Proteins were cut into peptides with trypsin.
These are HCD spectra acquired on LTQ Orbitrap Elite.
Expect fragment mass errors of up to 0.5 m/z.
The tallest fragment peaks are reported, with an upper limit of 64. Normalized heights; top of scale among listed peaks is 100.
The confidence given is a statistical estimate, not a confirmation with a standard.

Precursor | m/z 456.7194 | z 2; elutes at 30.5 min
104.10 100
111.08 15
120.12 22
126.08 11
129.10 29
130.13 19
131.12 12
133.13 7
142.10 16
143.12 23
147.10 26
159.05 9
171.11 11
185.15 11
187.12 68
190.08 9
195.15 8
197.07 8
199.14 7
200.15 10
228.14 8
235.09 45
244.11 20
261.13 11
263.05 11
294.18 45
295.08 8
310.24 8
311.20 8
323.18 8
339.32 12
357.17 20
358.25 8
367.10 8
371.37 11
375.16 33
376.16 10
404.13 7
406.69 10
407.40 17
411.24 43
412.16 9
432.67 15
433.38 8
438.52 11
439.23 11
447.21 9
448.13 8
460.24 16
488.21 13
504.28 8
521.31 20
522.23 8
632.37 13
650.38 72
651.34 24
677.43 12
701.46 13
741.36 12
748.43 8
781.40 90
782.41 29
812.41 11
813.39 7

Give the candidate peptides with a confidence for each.
MMENIFK
Match probability: 0.99

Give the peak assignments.
781.40 y6, 650.38 y5, 235.09 a2, 294.18 y2, 782.41 y6 isotope, 129.10 y1-H2O, 147.10 y1, 651.34 y5 isotope, 120.12 immonium F, 521.31 y4, 407.40 y3, 488.21 b4-H2O, 632.37 y5-H2O, 263.05 b2, 261.13 y4++, 504.28 y4-NH3, 522.23 y4 isotope

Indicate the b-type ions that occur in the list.
b2.

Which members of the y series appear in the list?
y1, y2, y3, y4, y5 and y6.